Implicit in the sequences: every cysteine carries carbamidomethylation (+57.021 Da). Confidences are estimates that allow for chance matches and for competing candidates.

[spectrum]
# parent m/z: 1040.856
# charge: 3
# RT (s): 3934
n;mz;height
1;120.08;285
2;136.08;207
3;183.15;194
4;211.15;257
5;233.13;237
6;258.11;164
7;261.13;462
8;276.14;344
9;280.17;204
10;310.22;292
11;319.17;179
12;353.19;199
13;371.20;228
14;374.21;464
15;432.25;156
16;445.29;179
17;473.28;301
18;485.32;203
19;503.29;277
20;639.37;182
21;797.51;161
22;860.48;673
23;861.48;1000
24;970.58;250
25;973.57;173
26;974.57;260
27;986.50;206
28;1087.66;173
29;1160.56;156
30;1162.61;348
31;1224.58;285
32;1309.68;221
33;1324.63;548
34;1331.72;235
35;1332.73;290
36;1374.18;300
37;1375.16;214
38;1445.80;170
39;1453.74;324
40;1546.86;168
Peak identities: 319.17 = y3 +GDK, 432.25 = y4 +L, 503.29 = y5 +A, 639.37 = y12++, 1224.58 = y22++, 1324.63 = y24++ +SI, 1374.18 = y25++ +V, 986.50 = y27+++ +PI, 261.13 = b2 +YP, 374.21 = b3 +I, 473.28 = b4 +V, 233.13 = a2, 445.29 = a4, 310.22 = int PIV, 120.08 = imm F, 136.08 = imm Y
First choice: YPIVSIEDGLDEND[-18.0106]WDGFKELTVALGDK (confidence 0.05); YPIVSIEDGLDENDWD[-18.0106]GFKELTVALGDK (confidence 0.05); YPIVSIEDGLD[-18.0106]ENDWDGFKELTVALGDK (confidence 0.05); YPIVSIED[-18.0106]GLDENDWDGFKELTVALGDK (confidence 0.05)
Localization is not certain.

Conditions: The sample: material: bacterial cells; medium: meat simulation medium; time: exponential growth phase. Cleaved with trypsin. For these measurements the instrument was Q Exactive HF-X and fragmentation was done by HCD.